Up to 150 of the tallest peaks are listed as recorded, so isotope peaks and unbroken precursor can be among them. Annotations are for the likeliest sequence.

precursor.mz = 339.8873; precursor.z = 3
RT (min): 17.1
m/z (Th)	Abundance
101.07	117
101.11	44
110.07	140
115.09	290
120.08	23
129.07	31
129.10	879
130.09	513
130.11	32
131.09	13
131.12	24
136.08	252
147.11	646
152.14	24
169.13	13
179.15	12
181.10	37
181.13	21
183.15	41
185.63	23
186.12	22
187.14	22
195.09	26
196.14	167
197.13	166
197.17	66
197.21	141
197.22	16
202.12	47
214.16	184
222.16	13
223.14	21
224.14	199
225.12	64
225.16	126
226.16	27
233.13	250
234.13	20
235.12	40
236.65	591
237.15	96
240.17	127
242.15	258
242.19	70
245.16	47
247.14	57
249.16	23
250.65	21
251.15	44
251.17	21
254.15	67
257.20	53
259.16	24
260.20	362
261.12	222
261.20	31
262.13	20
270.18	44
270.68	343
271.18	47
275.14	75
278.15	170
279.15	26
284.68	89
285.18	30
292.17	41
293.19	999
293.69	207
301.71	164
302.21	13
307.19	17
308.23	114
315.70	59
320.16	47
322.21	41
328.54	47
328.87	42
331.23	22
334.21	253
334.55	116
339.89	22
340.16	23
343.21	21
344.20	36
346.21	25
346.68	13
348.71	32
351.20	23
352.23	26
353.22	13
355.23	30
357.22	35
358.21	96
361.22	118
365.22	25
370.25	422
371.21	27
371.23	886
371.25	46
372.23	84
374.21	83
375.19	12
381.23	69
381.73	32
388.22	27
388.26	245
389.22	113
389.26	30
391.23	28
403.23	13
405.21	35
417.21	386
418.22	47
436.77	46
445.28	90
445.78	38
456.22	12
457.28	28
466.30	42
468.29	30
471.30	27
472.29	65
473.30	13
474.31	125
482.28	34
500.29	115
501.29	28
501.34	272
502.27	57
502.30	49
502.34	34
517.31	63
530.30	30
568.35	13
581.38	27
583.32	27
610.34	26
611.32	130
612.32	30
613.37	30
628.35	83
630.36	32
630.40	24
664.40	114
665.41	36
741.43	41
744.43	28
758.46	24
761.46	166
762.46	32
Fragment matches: 101.07 (Imm-Q), 101.11 (a1), 129.10 (b2 2+), 130.09 (y1-NH3), 131.09 (y1-NH3 13C), 136.08 (Imm-Y), 147.11 (y1), 186.12 (y3-NH3 2+), 214.16 (int(IQ-CO)), 226.16 (int(KP)), 233.13 (int(PY-CO)), 234.13 (int(PY-CO) 13C), 240.17 (b2-NH3), 242.15 (int(IQ)), 242.19 (y2-H2O), 250.65 (b4-NH3 2+), 251.17 (y4 2+), 257.20 (b2), 259.16 (b4 2+), 260.20 (y2), 261.12 (int(PY)), 261.20 (y2 13C), 262.13 (int(PY) 13C), 307.19 (b5-NH3 2+), 315.70 (b5 2+), 334.21 (prec-NH3 3+), 334.55 (prec-NH3 3+ 13C), 339.89 (prec 3+), 355.23 (int(IQL)), 370.25 (y3-H2O), 371.23 (y3-NH3), 371.25 (y3-H2O 13C), 372.23 (y3-NH3 13C), 374.21 (int(PYI)), 381.23 (y6 2+), 381.73 (y6 2+ 13C), 388.26 (y3), 389.22 (int(KPY)), 389.26 (y3 13C), 405.21 (int(YIQ)), 436.77 (y7-NH3 2+), 445.28 (y7 2+), 445.78 (y7 2+ 13C), 500.29 (b4-NH3), 501.29 (b4-NH3 13C), 501.34 (y4), 502.27 (int(PYIQ)), 502.30 (int(KPYI)), 502.34 (y4 13C), 517.31 (b4), 613.37 (b5-NH3), 630.40 (b5), 664.40 (y5), 665.41 (y5 13C), 741.43 (b6-NH3), 744.43 (y6-NH3), 758.46 (b6), 761.46 (y6), 762.46 (y6 13C)
Best candidate: KKPYIQLK (99%)
Monoisotopic mass: 1016.6383 Da
Mass error: +1.8 ppm
Intensity explained: 53%
Taxon: Homo sapiens
Measured neutral mass: 1016.640 Da
Order not shown by the fragments: none

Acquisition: The origin of the sample is Homo sapiens. Conditions of this sample: strain: HEK293; material: cells; fraction: 08. Digest: trypsin. How were the ions fragmented? By HCD.